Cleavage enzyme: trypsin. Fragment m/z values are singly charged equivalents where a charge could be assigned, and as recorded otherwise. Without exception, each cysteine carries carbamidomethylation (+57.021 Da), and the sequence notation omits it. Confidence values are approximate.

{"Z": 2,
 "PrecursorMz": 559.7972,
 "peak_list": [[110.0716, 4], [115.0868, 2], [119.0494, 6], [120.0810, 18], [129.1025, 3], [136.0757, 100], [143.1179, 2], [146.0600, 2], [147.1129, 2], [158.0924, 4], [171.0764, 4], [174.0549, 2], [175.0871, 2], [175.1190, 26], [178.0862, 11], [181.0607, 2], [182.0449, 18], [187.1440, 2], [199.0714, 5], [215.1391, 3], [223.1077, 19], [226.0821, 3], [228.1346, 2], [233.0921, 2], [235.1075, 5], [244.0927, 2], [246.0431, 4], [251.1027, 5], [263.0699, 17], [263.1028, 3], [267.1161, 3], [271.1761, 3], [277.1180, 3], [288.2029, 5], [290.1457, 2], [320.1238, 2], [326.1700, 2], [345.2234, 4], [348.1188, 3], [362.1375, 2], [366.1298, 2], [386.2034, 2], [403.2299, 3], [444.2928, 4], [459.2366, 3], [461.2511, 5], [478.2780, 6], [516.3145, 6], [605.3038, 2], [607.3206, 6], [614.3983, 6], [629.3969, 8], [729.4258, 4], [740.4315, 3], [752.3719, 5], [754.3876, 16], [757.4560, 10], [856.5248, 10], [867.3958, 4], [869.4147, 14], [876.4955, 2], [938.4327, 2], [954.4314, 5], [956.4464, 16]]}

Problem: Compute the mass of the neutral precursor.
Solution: The value is 1117.580 Da, the product of (m/z − 1.00728) and 2.

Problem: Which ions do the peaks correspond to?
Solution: 175.12 y1 +R | 290.15 y2 +D | 403.23 y3 +L | 516.31 y4 +L | 629.40 y5 +L | 757.46 y6 +Q | 856.52 y7 +V | 263.07 b2 +DM(ox) | 362.14 b3 +V | 158.09 y1-NH3 | 386.20 y3-NH3 | 740.43 y6-NH3 | 199.07 b2-CH4SO

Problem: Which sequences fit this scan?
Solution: DM(ox)VQLLLDR, probability 99%

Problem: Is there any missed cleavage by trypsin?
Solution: None.

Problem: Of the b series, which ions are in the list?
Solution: b2 and b3.

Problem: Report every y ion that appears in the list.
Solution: y1, y2, y3, y4, y5, y6 and y7.